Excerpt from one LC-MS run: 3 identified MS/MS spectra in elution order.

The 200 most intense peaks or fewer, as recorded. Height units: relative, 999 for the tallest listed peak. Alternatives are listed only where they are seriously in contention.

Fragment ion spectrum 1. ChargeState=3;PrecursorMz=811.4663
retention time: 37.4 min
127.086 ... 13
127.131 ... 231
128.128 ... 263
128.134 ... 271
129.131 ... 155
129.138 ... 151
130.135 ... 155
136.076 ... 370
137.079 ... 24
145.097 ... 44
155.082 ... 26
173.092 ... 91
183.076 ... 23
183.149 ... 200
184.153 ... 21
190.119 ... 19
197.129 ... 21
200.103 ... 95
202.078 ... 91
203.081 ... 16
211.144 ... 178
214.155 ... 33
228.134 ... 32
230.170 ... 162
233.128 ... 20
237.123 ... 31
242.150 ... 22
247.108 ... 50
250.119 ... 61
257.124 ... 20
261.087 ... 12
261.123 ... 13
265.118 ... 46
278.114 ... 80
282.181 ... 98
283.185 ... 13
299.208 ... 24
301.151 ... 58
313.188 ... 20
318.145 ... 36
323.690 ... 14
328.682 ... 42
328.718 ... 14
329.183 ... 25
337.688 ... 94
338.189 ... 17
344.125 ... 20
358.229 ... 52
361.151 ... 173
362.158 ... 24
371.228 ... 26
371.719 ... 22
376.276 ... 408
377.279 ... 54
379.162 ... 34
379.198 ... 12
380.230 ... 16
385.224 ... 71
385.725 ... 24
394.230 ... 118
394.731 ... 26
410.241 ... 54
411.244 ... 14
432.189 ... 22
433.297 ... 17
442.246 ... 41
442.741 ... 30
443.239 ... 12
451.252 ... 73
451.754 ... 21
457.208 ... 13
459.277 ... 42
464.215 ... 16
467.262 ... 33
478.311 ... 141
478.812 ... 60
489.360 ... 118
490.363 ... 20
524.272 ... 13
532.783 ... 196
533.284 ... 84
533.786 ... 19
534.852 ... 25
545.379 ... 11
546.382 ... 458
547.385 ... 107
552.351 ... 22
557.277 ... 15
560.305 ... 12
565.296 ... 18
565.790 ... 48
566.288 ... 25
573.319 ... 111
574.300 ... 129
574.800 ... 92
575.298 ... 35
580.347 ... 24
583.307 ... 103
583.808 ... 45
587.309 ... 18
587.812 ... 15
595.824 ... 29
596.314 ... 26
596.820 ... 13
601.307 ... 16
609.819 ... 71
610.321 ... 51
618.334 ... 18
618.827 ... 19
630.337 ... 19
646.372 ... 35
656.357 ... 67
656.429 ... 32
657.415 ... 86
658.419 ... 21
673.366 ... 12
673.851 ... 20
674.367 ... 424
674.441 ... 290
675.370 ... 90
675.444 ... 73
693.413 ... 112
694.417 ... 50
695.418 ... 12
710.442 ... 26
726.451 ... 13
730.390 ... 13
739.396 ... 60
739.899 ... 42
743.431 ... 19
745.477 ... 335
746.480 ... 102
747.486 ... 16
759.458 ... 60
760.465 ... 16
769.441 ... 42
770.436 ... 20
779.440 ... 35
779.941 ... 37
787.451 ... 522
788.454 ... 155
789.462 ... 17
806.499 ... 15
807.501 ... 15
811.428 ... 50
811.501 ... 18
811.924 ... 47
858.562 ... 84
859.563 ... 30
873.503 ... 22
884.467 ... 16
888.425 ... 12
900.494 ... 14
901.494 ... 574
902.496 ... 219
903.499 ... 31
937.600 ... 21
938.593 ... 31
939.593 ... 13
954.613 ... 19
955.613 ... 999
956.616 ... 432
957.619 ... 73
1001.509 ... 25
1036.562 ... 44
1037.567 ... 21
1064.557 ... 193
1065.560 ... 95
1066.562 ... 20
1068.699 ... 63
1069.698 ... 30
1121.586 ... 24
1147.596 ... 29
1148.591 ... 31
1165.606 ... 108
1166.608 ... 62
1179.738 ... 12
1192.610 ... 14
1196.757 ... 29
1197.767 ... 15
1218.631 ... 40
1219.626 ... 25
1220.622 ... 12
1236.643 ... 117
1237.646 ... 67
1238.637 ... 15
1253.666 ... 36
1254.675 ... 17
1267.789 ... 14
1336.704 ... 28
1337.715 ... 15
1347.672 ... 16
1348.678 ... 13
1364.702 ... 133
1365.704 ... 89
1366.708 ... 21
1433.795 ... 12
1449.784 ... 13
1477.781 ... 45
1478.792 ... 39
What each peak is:
376.276: y1
489.360: y2
546.382: y3
674.441: y4
745.477: y5
858.562: y6
955.613: y7
478.311: y7++
1068.699: y8
534.852: y8++
1196.757: y9
1267.789: y10
358.229: b1
459.277: b2
573.319: b3
674.367: b4
787.451: b5
901.494: b6
1064.557: b7
1165.606: b8
1236.643: b9
1364.702: b10
1477.781: b11
656.429: y4-H2O
657.415: y4-NH3
938.593: y7-NH3
1179.738: y9-NH3
442.246: b2-NH3
656.357: b4-H2O
769.441: b5-H2O
884.467: b6-NH3
1147.596: b8-H2O
1218.631: b9-H2O
1347.672: b10-NH3
646.372: a4
759.458: a5
873.503: a6
1036.562: a7
1336.704: a10
1449.784: a11
145.097: internal TA-CO
155.082: internal TA-H2O
173.092: internal TA
183.149: internal LP-CO
200.103: internal AQ
211.144: internal LP
214.155: internal QL-CO
228.134: internal IN
237.123: internal YT-CO
242.150: internal QL
247.108: internal YT-H2O
250.119: internal NY-CO
257.124: internal AQG
265.118: internal YT
278.114: internal NY
282.181: internal PLA
301.151: internal TAQ
313.188: internal AQL
329.183: internal NTI
361.151: internal NYT-H2O
379.162: internal NYT
410.241: internal AQLP
464.215: internal YTAQ
467.262: internal PLAQG
580.347: internal PLAQGI
136.076: imm Y
230.170: intact tag
127.131: reporter
128.128: reporter
128.134: reporter
129.131: reporter
129.138: reporter
130.135: reporter
137.079: imm Y 13C
184.153: internal LP-CO 13C
283.185: internal PLA 13C
362.158: internal NYT-H2O 13C
377.279: y1 13C
411.244: internal AQLP 13C
478.812: y7++ 13C
490.363: y2 13C
547.385: y3 13C
658.419: y4-NH3 13C
675.370: b4 13C
675.444: y4 13C
746.480: y5 13C
747.486: y5 13C2
760.465: a5 13C
788.454: b5 13C
789.462: b5 13C2
859.563: y6 13C
902.496: b6 13C
903.499: b6 13C2
939.593: y7-NH3 13C
956.616: y7 13C
957.619: y7 13C2
1037.567: a7 13C
1065.560: b7 13C
1066.562: b7 13C2
1069.698: y8 13C
1148.591: b8-H2O 13C
1166.608: b8 13C
1197.767: y9 13C
1219.626: b9-H2O 13C
1220.622: b9-H2O 13C2
1237.646: b9 13C
1337.715: a10 13C
1348.678: b10-NH3 13C
1365.704: b10 13C
1366.708: b10 13C2
1478.792: b11 13C
Candidate: (tmt)-QTNTINYTAQLPLAQGIK(tmt)
Estimated confidence: 99%
Molecular formula: C103[13C]8H184N26[15N]2O32

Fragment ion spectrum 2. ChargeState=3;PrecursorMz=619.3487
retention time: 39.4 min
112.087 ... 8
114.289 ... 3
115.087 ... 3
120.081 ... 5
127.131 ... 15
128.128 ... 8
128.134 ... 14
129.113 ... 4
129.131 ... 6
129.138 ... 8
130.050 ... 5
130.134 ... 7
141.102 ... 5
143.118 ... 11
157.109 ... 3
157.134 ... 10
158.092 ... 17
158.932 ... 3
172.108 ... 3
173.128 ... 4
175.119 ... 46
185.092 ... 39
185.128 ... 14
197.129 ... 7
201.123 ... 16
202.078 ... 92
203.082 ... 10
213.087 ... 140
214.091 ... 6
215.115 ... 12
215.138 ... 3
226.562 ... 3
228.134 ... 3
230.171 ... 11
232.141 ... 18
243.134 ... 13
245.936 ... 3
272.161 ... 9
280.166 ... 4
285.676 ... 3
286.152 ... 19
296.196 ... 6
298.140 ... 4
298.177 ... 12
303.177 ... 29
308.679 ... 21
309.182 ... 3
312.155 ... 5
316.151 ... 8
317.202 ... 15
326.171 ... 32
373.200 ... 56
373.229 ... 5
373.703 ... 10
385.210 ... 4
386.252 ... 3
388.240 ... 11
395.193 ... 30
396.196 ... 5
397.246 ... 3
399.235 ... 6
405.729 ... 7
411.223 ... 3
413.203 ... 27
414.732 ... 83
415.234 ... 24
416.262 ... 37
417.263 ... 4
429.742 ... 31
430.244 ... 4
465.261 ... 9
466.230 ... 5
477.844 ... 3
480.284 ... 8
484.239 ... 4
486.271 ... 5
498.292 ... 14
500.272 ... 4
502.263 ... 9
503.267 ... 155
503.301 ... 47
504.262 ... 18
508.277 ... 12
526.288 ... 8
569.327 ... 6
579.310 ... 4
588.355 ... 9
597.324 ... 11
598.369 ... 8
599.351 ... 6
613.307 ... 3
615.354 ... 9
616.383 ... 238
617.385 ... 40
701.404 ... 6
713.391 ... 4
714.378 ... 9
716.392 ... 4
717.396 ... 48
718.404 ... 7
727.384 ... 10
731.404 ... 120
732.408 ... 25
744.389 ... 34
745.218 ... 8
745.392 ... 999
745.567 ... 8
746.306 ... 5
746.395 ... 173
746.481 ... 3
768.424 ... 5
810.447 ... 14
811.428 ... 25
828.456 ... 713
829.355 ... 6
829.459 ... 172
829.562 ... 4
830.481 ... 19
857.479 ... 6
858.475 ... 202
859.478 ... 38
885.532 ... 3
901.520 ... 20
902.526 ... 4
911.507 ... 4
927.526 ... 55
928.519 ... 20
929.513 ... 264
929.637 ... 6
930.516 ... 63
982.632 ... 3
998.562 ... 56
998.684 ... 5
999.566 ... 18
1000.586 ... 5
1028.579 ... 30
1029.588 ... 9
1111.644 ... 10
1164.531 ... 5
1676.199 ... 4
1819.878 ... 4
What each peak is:
175.119: y1
232.141: y2
303.177: y3
416.262: y4
616.383: y6
731.404: y7
828.456: y8
414.732: y8++
927.526: y9
998.562: y10
1111.644: y11
317.202: b1
388.240: b2
503.267: b3
745.392: b5
858.475: b6
929.513: b7
1028.579: b8
157.109: y1-H2O
158.092: y1-NH3
215.115: y2-NH3
286.152: y3-NH3
399.235: y4-NH3
486.271: y5-NH3
598.369: y6-H2O
599.351: y6-NH3
713.391: y7-H2O
714.378: y7-NH3
810.447: y8-H2O
811.428: y8-NH3
405.729: y8-H2O++
727.384: b5-H2O
911.507: b7-H2O
717.396: a5
830.481: a6
901.520: a7
1000.586: a8
928.519: precursor++
157.134: internal IA-CO
173.128: internal IS-CO
185.092: internal PD-CO
185.128: internal IA
197.129: internal VP
201.123: internal IS
213.087: internal PD
215.138: internal IE-CO
243.134: internal IE
272.161: internal SLA
298.140: internal DIS-H2O
312.155: internal VPD
316.151: internal DIS
326.171: internal PDI
413.203: internal PDIS
526.288: internal PDISL
597.324: internal PDISLA
112.087: imm R-NH3
129.113: imm R
230.171: intact tag
127.131: reporter
128.128: reporter
128.134: reporter
129.131: reporter
129.138: reporter
130.134: reporter
214.091: internal PD 13C
415.234: y8++ 13C
417.263: y4 13C
617.385: y6 13C
718.404: a5 13C
732.408: y7 13C
746.395: b5 13C
829.459: y8 13C
859.478: b6 13C
902.526: a7 13C
930.516: b7 13C
999.566: y10 13C
1029.588: b8 13C
Candidate: (tmt)-SADIEIAVPDISLAGR
Estimated confidence: 99%
Molecular formula: C78[13C]4H139N20[15N]O27

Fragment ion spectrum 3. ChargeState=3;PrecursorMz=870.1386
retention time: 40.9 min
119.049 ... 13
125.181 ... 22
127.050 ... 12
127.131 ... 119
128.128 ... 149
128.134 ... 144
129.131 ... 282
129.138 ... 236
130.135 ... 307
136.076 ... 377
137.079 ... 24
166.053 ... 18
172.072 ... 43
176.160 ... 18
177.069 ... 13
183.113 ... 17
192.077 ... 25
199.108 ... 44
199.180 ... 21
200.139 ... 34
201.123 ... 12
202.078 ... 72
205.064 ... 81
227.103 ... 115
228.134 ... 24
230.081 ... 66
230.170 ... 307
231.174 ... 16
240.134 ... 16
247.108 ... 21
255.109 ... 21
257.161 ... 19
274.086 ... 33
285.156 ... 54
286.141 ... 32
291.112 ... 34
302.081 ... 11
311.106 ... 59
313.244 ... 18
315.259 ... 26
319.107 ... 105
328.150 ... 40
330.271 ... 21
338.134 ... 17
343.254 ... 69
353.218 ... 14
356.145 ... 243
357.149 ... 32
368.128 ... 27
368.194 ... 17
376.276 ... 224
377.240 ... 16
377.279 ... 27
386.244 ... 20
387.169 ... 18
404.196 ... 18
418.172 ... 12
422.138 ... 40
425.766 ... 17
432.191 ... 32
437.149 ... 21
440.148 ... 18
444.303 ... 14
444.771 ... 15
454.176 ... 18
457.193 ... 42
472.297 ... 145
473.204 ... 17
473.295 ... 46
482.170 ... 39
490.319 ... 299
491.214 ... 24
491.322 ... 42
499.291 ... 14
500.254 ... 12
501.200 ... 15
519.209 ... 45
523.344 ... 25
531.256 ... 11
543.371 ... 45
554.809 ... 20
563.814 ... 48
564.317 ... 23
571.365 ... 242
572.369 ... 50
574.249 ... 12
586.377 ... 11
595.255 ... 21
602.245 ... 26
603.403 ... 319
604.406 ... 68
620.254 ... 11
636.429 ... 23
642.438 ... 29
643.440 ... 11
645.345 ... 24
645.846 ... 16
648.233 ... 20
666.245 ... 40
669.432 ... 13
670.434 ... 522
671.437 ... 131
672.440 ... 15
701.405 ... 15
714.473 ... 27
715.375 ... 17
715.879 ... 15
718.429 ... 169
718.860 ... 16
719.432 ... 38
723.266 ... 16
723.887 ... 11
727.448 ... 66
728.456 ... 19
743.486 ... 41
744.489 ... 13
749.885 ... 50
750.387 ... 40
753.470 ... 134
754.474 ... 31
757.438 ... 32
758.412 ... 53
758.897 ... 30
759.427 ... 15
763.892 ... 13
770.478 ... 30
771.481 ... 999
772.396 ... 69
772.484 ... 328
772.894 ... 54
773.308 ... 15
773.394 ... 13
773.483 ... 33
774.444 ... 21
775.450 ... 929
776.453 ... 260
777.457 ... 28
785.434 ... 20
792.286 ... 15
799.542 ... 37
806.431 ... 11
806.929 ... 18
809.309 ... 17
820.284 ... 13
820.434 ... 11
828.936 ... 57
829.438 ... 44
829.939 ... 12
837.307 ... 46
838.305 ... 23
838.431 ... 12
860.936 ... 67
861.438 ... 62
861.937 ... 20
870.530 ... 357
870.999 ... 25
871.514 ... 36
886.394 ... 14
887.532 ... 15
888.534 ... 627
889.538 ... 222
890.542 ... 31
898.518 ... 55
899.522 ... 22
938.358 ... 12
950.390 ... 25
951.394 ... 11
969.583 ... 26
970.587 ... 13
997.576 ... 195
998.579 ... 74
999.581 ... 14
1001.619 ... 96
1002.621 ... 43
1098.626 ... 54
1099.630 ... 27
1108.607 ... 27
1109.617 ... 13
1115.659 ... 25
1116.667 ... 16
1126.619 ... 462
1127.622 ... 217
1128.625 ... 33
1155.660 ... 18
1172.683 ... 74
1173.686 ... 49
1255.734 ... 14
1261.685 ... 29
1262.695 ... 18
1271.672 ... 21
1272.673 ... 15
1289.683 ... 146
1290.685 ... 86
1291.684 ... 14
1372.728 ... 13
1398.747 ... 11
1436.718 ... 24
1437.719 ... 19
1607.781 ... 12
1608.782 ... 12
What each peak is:
376.276: y1
490.319: y2
603.403: y3
718.429: y4
775.450: y5
888.534: y6
444.771: y6++
1001.619: y7
1115.659: y8
1172.683: y9
343.254: b1
472.297: b2
571.365: b3
670.434: b4
771.481: b5
997.576: b7
1126.619: b8
1289.683: b9
1436.718: b10
1607.781: b12
586.377: y3-NH3
701.405: y4-NH3
757.438: y5-H2O
1098.626: y8-NH3
1155.660: y9-NH3
753.470: b5-H2O
1108.607: b8-H2O
1271.672: b9-H2O
1372.728: b10-CH4SO
315.259: a1
444.303: a2
543.371: a3
642.438: a4
743.486: a5
969.583: a7
1261.685: a9
172.072: internal GN
177.069: internal M(ox)G-CO
183.113: internal VT-H2O
199.108: internal TP
200.139: internal NI-CO
201.123: internal VT
205.064: internal M(ox)G
227.103: internal PE
228.134: internal NI
285.156: internal GNI
286.141: internal IGD
311.106: internal YM(ox)
319.107: internal M(ox)GN
328.150: internal TPE
338.134: internal PEE-H2O
356.145: internal PEE
368.128: internal YM(ox)G
422.138: internal EYM(ox)-H2O
432.191: internal M(ox)GNI
440.148: internal EYM(ox)
457.193: internal TPEE
482.170: internal YM(ox)GN
519.209: internal PEEY
666.245: internal PEEYM(ox)
723.266: internal PEEYM(ox)G
136.076: imm Y
230.170: intact tag
127.131: reporter
128.128: reporter
128.134: reporter
129.131: reporter
129.138: reporter
130.135: reporter
137.079: imm Y 13C
231.174: intact tag 13C
357.149: internal PEE 13C
377.279: y1 13C
491.322: y2 13C
572.369: b3 13C
604.406: y3 13C
643.440: a4 13C
671.437: b4 13C
672.440: b4 13C2
719.432: y4 13C
744.489: a5 13C
754.474: b5-H2O 13C
772.484: b5 13C
776.453: y5 13C
777.457: y5 13C2
889.538: y6 13C
890.542: y6 13C2
970.587: a7 13C
998.579: b7 13C
999.581: b7 13C2
1002.621: y7 13C
1099.630: y8-NH3 13C
1109.617: b8-H2O 13C
1116.667: y8 13C
1127.622: b8 13C
1128.625: b8 13C2
1173.686: y9 13C
1262.695: a9 13C
1272.673: b9-H2O 13C
1290.685: b9 13C
1291.684: b9 13C2
1437.719: b10 13C
1608.782: b12 13C
Candidate: (tmt)-LEVVTPEEYM(ox)GNIIGDLNK(tmt)
Estimated confidence: 99%
Molecular formula: C110[13C]8H192N24[15N]2O37S

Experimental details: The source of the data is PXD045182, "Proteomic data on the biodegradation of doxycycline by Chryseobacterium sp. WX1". The sample is from Chryseobacterium sp. P567. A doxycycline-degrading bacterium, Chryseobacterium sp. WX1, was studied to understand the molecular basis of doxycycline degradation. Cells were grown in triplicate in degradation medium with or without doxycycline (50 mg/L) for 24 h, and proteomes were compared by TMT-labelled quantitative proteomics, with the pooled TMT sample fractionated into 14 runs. Conditions of this sample: strain: WX1; material: cells; time: 24 h; medium: doxycycline degradation medium. Enzymatic digestion was performed using trypsin. Recorded with HCD fragmentation (instrument: Orbitrap Exploris 480).